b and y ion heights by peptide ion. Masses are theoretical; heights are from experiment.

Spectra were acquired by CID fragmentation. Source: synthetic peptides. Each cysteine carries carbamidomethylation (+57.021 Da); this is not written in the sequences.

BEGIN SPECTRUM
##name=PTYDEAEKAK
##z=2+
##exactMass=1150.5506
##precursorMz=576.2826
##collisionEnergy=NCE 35
x=199.108, rel_int=140, ann=b2;
x=218.150, rel_int=70, ann=y2;
x=346.245, rel_int=140, ann=y3;
x=362.171, rel_int=30, ann=b3;
x=475.287, rel_int=100, ann=y4;
x=477.198, rel_int=559, ann=b4;
x=503.230, rel_int=100, ann=b9++;
x=527.756, rel_int=350, ann=y9++;
x=546.325, rel_int=290, ann=y5;
x=606.241, rel_int=80, ann=b5;
x=675.367, rel_int=350, ann=y6;
x=677.278, rel_int=60, ann=b6;
x=790.394, rel_int=410, ann=y7;
x=806.320, rel_int=190, ann=b7;
x=934.415, rel_int=160, ann=b8;
x=953.457, rel_int=999, ann=y8;
x=1005.452, rel_int=230, ann=b9;
x=1054.505, rel_int=260, ann=y9
END SPECTRUM

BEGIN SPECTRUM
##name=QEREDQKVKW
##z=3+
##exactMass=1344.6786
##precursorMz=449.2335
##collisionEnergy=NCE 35
x=205.097, rel_int=171, ann=y1;
x=280.681, rel_int=29, ann=y4++;
x=333.192, rel_int=86, ann=y2;
x=344.711, rel_int=999, ann=y5++;
x=402.224, rel_int=143, ann=y6++;
x=432.261, rel_int=200, ann=y3;
x=507.254, rel_int=114, ann=b8++;
x=543.252, rel_int=57, ann=b4;
x=544.796, rel_int=114, ann=y8++;
x=560.355, rel_int=57, ann=y4;
x=571.302, rel_int=514, ann=b9++;
x=609.317, rel_int=57, ann=y9++;
x=658.279, rel_int=856, ann=b5;
x=688.414, rel_int=57, ann=y5
END SPECTRUM

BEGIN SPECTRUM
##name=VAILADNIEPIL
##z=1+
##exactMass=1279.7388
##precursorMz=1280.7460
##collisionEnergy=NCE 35
x=468.318, rel_int=30, ann=b5;
x=471.281, rel_int=20, ann=y4;
x=583.345, rel_int=30, ann=b6;
x=584.365, rel_int=20, ann=y5;
x=697.388, rel_int=110, ann=b7;
x=698.408, rel_int=30, ann=y6;
x=810.472, rel_int=430, ann=b8;
x=813.435, rel_int=20, ann=y7;
x=884.472, rel_int=30, ann=y8;
x=939.515, rel_int=999, ann=b9;
x=997.556, rel_int=40, ann=y9;
x=1036.567, rel_int=110, ann=b10;
x=1110.641, rel_int=50, ann=y10;
x=1149.651, rel_int=619, ann=b11
END SPECTRUM

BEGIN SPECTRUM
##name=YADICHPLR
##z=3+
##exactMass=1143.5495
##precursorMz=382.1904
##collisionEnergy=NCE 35
x=175.119, rel_int=10, ann=y1;
x=235.108, rel_int=120, ann=b2;
x=341.676, rel_int=90, ann=y5++;
x=350.135, rel_int=40, ann=b3;
x=398.218, rel_int=70, ann=y6++;
x=455.732, rel_int=999, ann=y7++;
x=491.250, rel_int=300, ann=y8++;
x=522.315, rel_int=20, ann=y4;
x=682.345, rel_int=10, ann=y5
END SPECTRUM

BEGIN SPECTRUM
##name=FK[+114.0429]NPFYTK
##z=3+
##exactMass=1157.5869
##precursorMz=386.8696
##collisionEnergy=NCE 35
x=147.113, rel_int=20, ann=y1;
x=206.116, rel_int=20, ann=y3++;
x=248.160, rel_int=50, ann=y2;
x=252.632, rel_int=20, ann=b3++;
x=301.158, rel_int=40, ann=b4++;
x=328.176, rel_int=430, ann=y5++;
x=374.692, rel_int=190, ann=b5++;
x=411.224, rel_int=999, ann=y3;
x=456.224, rel_int=40, ann=b6++;
x=504.257, rel_int=150, ann=b3;
x=506.267, rel_int=10, ann=y7++;
x=506.748, rel_int=10, ann=b7++;
x=558.292, rel_int=50, ann=y4;
x=601.309, rel_int=30, ann=b4;
x=655.345, rel_int=60, ann=y5;
x=748.378, rel_int=10, ann=b5
END SPECTRUM

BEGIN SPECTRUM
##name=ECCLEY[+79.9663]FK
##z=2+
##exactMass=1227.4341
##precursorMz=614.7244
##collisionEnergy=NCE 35
x=290.081, rel_int=40, ann=b2;
x=294.181, rel_int=260, ann=y2;
x=390.172, rel_int=10, ann=y5++;
x=450.111, rel_int=20, ann=b3;
x=470.188, rel_int=350, ann=y6++;
x=537.211, rel_int=829, ann=y3;
x=550.203, rel_int=60, ann=y7++;
x=563.195, rel_int=30, ann=b4;
x=666.253, rel_int=999, ann=y4;
x=692.238, rel_int=30, ann=b5;
x=779.338, rel_int=529, ann=y5;
x=935.267, rel_int=20, ann=b6;
x=939.368, rel_int=260, ann=y6;
x=1082.336, rel_int=30, ann=b7
END SPECTRUM

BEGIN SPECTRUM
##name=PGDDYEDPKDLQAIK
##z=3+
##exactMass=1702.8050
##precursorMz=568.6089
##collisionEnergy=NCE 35
x=270.108, rel_int=10, ann=b3;
x=385.135, rel_int=40, ann=b4;
x=408.253, rel_int=10, ann=y7++;
x=456.779, rel_int=999, ann=y8++;
x=514.293, rel_int=20, ann=y9++;
x=548.199, rel_int=10, ann=b5;
x=660.346, rel_int=30, ann=y11++;
x=677.241, rel_int=20, ann=b6;
x=687.404, rel_int=90, ann=y6;
x=775.373, rel_int=30, ann=y13++;
x=792.268, rel_int=440, ann=b7;
x=803.883, rel_int=100, ann=y14++;
x=815.499, rel_int=20, ann=y7
END SPECTRUM

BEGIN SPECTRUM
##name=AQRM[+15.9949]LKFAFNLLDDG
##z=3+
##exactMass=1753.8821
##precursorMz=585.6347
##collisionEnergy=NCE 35
x=191.066, rel_int=50, ann=y2;
x=306.093, rel_int=90, ann=y3;
x=372.713, rel_int=20, ann=b6++;
x=419.177, rel_int=60, ann=y4;
x=446.247, rel_int=160, ann=b7++;
x=481.766, rel_int=40, ann=b8++;
x=532.261, rel_int=40, ann=y5;
x=555.300, rel_int=150, ann=b9++;
x=570.290, rel_int=90, ann=y10++;
x=612.321, rel_int=190, ann=b10++;
x=616.324, rel_int=20, ann=b5;
x=646.304, rel_int=30, ann=y6;
x=668.863, rel_int=839, ann=b11++;
x=725.405, rel_int=969, ann=b12++;
x=782.919, rel_int=999, ann=b13++;
x=840.432, rel_int=60, ann=b14++
END SPECTRUM

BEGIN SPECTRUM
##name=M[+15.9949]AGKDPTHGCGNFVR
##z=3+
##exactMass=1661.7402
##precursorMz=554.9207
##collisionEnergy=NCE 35
x=175.119, rel_int=30, ann=y1;
x=219.080, rel_int=40, ann=b2;
x=274.187, rel_int=10, ann=y2;
x=276.101, rel_int=20, ann=b3;
x=359.165, rel_int=10, ann=b7++;
x=404.196, rel_int=60, ann=b4;
x=405.190, rel_int=30, ann=y7++;
x=421.256, rel_int=20, ann=y3;
x=427.695, rel_int=90, ann=b8++;
x=456.206, rel_int=50, ann=b9++;
x=473.719, rel_int=310, ann=y8++;
x=519.223, rel_int=679, ann=b5;
x=524.243, rel_int=60, ann=y9++;
x=535.299, rel_int=40, ann=y4;
x=536.221, rel_int=70, ann=b10++;
x=564.732, rel_int=30, ann=b11++;
x=572.769, rel_int=999, ann=y10++;
x=592.320, rel_int=60, ann=y5;
x=616.276, rel_int=10, ann=b6;
x=621.753, rel_int=40, ann=b12++;
x=630.283, rel_int=190, ann=y11++;
x=694.330, rel_int=80, ann=y12++;
x=695.287, rel_int=50, ann=b13++;
x=717.324, rel_int=40, ann=b7;
x=722.841, rel_int=350, ann=y13++;
x=744.822, rel_int=40, ann=b14++;
x=752.351, rel_int=70, ann=y6;
x=758.360, rel_int=150, ann=y14++;
x=809.372, rel_int=230, ann=y7;
x=946.431, rel_int=30, ann=y8
END SPECTRUM

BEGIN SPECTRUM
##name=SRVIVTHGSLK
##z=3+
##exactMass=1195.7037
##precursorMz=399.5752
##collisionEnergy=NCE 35
x=130.602, rel_int=70, ann=y2++;
x=147.113, rel_int=90, ann=y1;
x=244.140, rel_int=20, ann=b2;
x=260.197, rel_int=20, ann=y2;
x=271.158, rel_int=220, ann=y5++;
x=321.682, rel_int=180, ann=y6++;
x=328.708, rel_int=999, ann=b6++;
x=343.209, rel_int=50, ann=b3;
x=347.229, rel_int=40, ann=y3;
x=371.216, rel_int=40, ann=y7++;
x=404.250, rel_int=100, ann=y4;
x=425.748, rel_int=130, ann=b8++;
x=456.293, rel_int=220, ann=b4;
x=469.264, rel_int=320, ann=b9++;
x=477.293, rel_int=40, ann=y9++;
x=525.806, rel_int=320, ann=b10++;
x=541.309, rel_int=190, ann=y5;
x=555.361, rel_int=200, ann=b5;
x=642.357, rel_int=110, ann=y6;
x=656.409, rel_int=260, ann=b6;
x=741.425, rel_int=20, ann=y7
END SPECTRUM

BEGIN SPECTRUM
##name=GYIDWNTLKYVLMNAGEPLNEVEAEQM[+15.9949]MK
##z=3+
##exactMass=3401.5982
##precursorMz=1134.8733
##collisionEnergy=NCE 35
x=425.189, rel_int=40, ann=y3;
x=553.247, rel_int=130, ann=y4;
x=555.744, rel_int=20, ann=y9++;
x=612.765, rel_int=20, ann=y10++;
x=635.282, rel_int=60, ann=b5;
x=669.307, rel_int=10, ann=y11++;
x=677.346, rel_int=30, ann=b11++;
x=682.290, rel_int=110, ann=y5;
x=717.834, rel_int=509, ann=y12++;
x=733.888, rel_int=50, ann=b12++;
x=749.325, rel_int=30, ann=b6;
x=753.327, rel_int=170, ann=y6;
x=782.355, rel_int=40, ann=y13++;
x=799.408, rel_int=40, ann=b13++;
x=810.866, rel_int=80, ann=y14++;
x=846.384, rel_int=90, ann=y15++;
x=850.373, rel_int=30, ann=b7;
x=856.429, rel_int=40, ann=b14++;
x=882.370, rel_int=290, ann=y7;
x=891.948, rel_int=350, ann=b15++;
x=903.406, rel_int=60, ann=y16++;
x=920.459, rel_int=60, ann=b16++;
x=963.457, rel_int=80, ann=b8;
x=968.926, rel_int=80, ann=y17++;
x=981.438, rel_int=180, ann=y8;
x=984.980, rel_int=360, ann=b17++;
x=1025.468, rel_int=150, ann=y18++;
x=1033.506, rel_int=20, ann=b18++;
x=1075.002, rel_int=30, ann=y19++;
x=1090.048, rel_int=50, ann=b19++;
x=1091.552, rel_int=80, ann=b9;
x=1110.481, rel_int=130, ann=y9;
x=1147.070, rel_int=10, ann=b20++;
x=1211.591, rel_int=110, ann=b21++;
x=1220.581, rel_int=60, ann=y21++;
x=1224.524, rel_int=170, ann=y10;
x=1254.615, rel_int=70, ann=b10;
x=1261.125, rel_int=120, ann=b22++;
x=1277.124, rel_int=10, ann=y22++;
x=1325.646, rel_int=140, ann=b23++;
x=1327.647, rel_int=30, ann=y23++;
x=1337.608, rel_int=40, ann=y11;
x=1353.684, rel_int=260, ann=b11;
x=1361.165, rel_int=20, ann=b24++;
x=1384.669, rel_int=30, ann=y24++;
x=1425.686, rel_int=170, ann=b25++;
x=1434.660, rel_int=999, ann=y12;
x=1466.768, rel_int=140, ann=b12;
x=1489.716, rel_int=60, ann=b26++;
x=1563.233, rel_int=10, ann=b27++;
x=1563.703, rel_int=70, ann=y13;
x=1597.808, rel_int=110, ann=b13;
x=1620.724, rel_int=190, ann=y14;
x=1691.761, rel_int=40, ann=y15;
x=1711.851, rel_int=40, ann=b14;
x=1782.888, rel_int=50, ann=b15;
x=1805.804, rel_int=30, ann=y16;
x=1839.910, rel_int=20, ann=b16;
x=1968.952, rel_int=130, ann=b17
END SPECTRUM

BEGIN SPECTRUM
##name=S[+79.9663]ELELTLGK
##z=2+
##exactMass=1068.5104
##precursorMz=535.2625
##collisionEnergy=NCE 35
x=204.134, rel_int=270, ann=y2;
x=266.179, rel_int=30, ann=y5++;
x=297.048, rel_int=150, ann=b2;
x=317.218, rel_int=450, ann=y3;
x=330.700, rel_int=60, ann=y6++;
x=387.242, rel_int=90, ann=y7++;
x=410.132, rel_int=549, ann=b3;
x=418.266, rel_int=749, ann=y4;
x=531.350, rel_int=40, ann=y5;
x=539.175, rel_int=40, ann=b4;
x=652.259, rel_int=280, ann=b5;
x=660.393, rel_int=999, ann=y6;
x=753.307, rel_int=190, ann=b6;
x=773.477, rel_int=450, ann=y7;
x=866.391, rel_int=120, ann=b7;
x=902.519, rel_int=20, ann=y8;
x=923.412, rel_int=70, ann=b8
END SPECTRUM

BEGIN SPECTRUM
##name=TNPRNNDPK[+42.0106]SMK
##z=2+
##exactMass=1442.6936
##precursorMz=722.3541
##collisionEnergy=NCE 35
x=278.153, rel_int=10, ann=y2;
x=365.185, rel_int=40, ann=y3;
x=469.252, rel_int=20, ann=b4;
x=535.291, rel_int=10, ann=y4;
x=540.265, rel_int=10, ann=b9++;
x=583.295, rel_int=30, ann=b5;
x=614.809, rel_int=130, ann=y10++;
x=632.344, rel_int=859, ann=y5;
x=671.830, rel_int=20, ann=y11++;
x=697.338, rel_int=20, ann=b6;
x=812.365, rel_int=999, ann=b7;
x=975.456, rel_int=10, ann=y8;
x=1079.523, rel_int=60, ann=b9;
x=1166.555, rel_int=30, ann=b10;
x=1228.610, rel_int=10, ann=y10;
x=1297.595, rel_int=40, ann=b11
END SPECTRUM

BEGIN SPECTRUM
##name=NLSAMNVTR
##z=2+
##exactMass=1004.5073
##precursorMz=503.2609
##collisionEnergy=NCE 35
x=175.119, rel_int=70, ann=y1;
x=228.134, rel_int=380, ann=b2;
x=245.143, rel_int=60, ann=y4++;
x=276.167, rel_int=80, ann=y2;
x=310.663, rel_int=10, ann=y5++;
x=315.166, rel_int=80, ann=b3;
x=346.181, rel_int=10, ann=y6++;
x=375.235, rel_int=80, ann=y3;
x=386.203, rel_int=50, ann=b4;
x=389.697, rel_int=80, ann=y7++;
x=446.239, rel_int=120, ann=y8++;
x=489.278, rel_int=180, ann=y4;
x=517.244, rel_int=50, ann=b5;
x=620.318, rel_int=170, ann=y5;
x=631.287, rel_int=20, ann=b6;
x=691.356, rel_int=210, ann=y6;
x=730.355, rel_int=60, ann=b7;
x=778.388, rel_int=999, ann=y7;
x=831.403, rel_int=50, ann=b8
END SPECTRUM